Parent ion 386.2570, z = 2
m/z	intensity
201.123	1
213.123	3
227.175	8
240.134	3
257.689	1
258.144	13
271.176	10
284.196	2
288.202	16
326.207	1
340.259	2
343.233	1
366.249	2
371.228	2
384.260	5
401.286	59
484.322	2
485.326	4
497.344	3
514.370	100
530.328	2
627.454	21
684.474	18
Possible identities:
  SLGLLLR: 75%
Peak assignments: 514.370 (y4), 401.286 (y3), 684.474 (y6), 288.202 (y2), 258.144 (b3), 271.176 (y2-NH3), 227.175 (internal LL), 384.260 (y3-NH3), 497.344 (y4-NH3), 240.134 (b3-H2O), 284.196 (internal LGL), 340.259 (internal LLL), 371.228 (b4), 343.233 (a4), 201.123 (b2), 257.689 (y4²⁺)

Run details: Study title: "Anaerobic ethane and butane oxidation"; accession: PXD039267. Two anaerobic bioreactor enrichments seeded with wastewater sludge were fed ethane or butane with nitrate to study nitrate-dependent oxidation of short-chain gaseous alkanes by "Ca. Alkanivorans nitratireducens". Metaproteomics was done on biomass taken in Phase 1 (nitrate reduction to nitrite and dinitrogen) and Phase 2 (nitrite reduction to ammonium and dinitrogen) of batch tests for each reactor. Experimental condition: organism: enrichment culture dominated by Candidatus Alkanivorans nitratireducens; material: enrichment culture cells; treatment: butane and nitrate; time: Phase 2 (nitrite reduction after nitrate depletion); setting: anaerobic bioreactor. Protein cleavage by trypsin. Fragmentation by HCD; spectra measured on Q Exactive.